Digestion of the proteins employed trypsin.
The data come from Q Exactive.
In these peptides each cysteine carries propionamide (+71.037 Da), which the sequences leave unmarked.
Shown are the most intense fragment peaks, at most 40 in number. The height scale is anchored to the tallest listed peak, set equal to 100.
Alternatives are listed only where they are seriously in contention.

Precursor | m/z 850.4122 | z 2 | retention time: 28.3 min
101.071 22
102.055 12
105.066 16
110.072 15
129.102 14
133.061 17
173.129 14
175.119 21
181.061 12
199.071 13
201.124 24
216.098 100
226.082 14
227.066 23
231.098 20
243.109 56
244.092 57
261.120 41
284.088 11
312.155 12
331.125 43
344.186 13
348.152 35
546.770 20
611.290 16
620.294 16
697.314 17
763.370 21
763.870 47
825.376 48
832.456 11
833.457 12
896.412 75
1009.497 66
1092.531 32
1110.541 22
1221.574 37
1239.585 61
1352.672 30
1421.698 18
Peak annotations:
m/z 101.071: Q immonium
m/z 102.055: E immonium
m/z 110.072: H immonium
m/z 133.061: y1
m/z 173.129: a2
m/z 201.124: b2
m/z 216.098: int SQ
m/z 231.098: int ET
m/z 243.109: y2-H2O
m/z 244.092: y2-NH3
m/z 261.120: y2
m/z 312.155: b3-H2O
m/z 331.125: y3-NH3
m/z 348.152: y3
m/z 546.770: b10-H2O^2
m/z 611.290: b11-H2O^2
m/z 620.294: b11^2
m/z 697.314: b6
m/z 825.376: b7
m/z 896.412: b8
m/z 1009.497: b9
m/z 1092.531: b10-H2O
m/z 1110.541: b10
m/z 1221.574: b11-H2O
m/z 1239.585: b11
m/z 1352.672: b12
m/z 1421.698: b13-H2O
Candidates, best first:
1) ISEETHQALTELSQN - 0.99
Chemical formula: C70H114N20O29; Calculated mass: 1698.8061 Da; Precursor mass error: +2.2 ppm; Bonds covered: 10 of 14; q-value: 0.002; Cleavage: one end was not made by the enzyme; Residues the ladder does not order: I1-S2, E3-H6